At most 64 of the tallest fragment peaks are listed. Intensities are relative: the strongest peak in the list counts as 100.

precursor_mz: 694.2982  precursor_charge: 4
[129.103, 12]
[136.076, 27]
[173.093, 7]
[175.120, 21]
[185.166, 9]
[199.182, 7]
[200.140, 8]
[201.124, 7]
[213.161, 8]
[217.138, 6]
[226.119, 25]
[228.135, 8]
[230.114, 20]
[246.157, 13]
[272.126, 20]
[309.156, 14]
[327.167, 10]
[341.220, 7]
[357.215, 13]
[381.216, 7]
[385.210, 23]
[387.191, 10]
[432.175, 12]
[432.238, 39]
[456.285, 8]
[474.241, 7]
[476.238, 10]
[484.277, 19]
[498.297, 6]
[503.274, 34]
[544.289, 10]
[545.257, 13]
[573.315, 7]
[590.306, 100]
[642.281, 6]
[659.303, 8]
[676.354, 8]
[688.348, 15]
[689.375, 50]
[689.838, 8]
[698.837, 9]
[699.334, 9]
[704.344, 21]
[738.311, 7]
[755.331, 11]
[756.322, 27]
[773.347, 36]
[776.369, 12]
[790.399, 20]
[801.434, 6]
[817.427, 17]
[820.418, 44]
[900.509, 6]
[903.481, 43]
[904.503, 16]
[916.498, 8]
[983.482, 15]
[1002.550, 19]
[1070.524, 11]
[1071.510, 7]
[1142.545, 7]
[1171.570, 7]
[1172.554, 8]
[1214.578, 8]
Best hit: TQSDLNNMEDDDPQTSYMVSAWAR [99%]
PTMs: none | Elemental formula: C114H172N32O45S2 | Theoretical neutral mass: 2773.1596 Da | Explained intensity: 57% | Bond coverage: 16 of 23 | Organism: Homo sapiens
Identified fragments:
[129.103, 12] <unknown>
[136.076, 27] <immonium Y>
[173.093, 7] <unknown>
[175.120, 21] <y1>
[185.166, 9] <unknown>
[199.182, 7] <unknown>
[200.140, 8] <LN-CO internal>
[201.124, 7] <unknown>
[213.161, 8] <unknown>
[217.138, 6] <unknown>
[226.119, 25] <PQ internal>
[228.135, 8] <LN internal>
[230.114, 20] <b2>
[246.157, 13] <y2>
[272.126, 20] <unknown>
[309.156, 14] <PQT-H2O internal>
[327.167, 10] <PQT internal>
[341.220, 7] <unknown>
[357.215, 13] <unknown>
[381.216, 7] <unknown>
[385.210, 23] <unknown>
[387.191, 10] <unknown>
[432.175, 12] <b4>
[432.238, 39] <y3>
[456.285, 8] <unknown>
[474.241, 7] <unknown>
[476.238, 10] <unknown>
[484.277, 19] <unknown>
[498.297, 6] <unknown>
[503.274, 34] <y4>
[544.289, 10] <unknown>
[545.257, 13] <b5>
[573.315, 7] <unknown>
[590.306, 100] <y5>
[642.281, 6] <b6-NH3>
[659.303, 8] <b6>
[676.354, 8] <unknown>
[688.348, 15] <unknown>
[689.375, 50] <y6>
[689.838, 8] <y12-H2O++>
[698.837, 9] <y12++>
[699.334, 9] <y12++ 13C>
[704.344, 21] <unknown>
[738.311, 7] <unknown>
[755.331, 11] <b7-H2O>
[756.322, 27] <b7-NH3>
[773.347, 36] <b7>
[776.369, 12] <unknown>
[790.399, 20] <unknown>
[801.434, 6] <unknown>
[817.427, 17] <unknown>
[820.418, 44] <y7>
[900.509, 6] <unknown>
[903.481, 43] <unknown>
[904.503, 16] <unknown>
[916.498, 8] <unknown>
[983.482, 15] <y8>
[1002.550, 19] <unknown>
[1070.524, 11] <y9>
[1071.510, 7] <unknown>
[1142.545, 7] <unknown>
[1171.570, 7] <y10>
[1172.554, 8] <unknown>
[1214.578, 8] <unknown>

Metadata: Sample source (organism): Homo sapiens. Proteins were cut into peptides with trypsin. The method of fragmentation was HCD.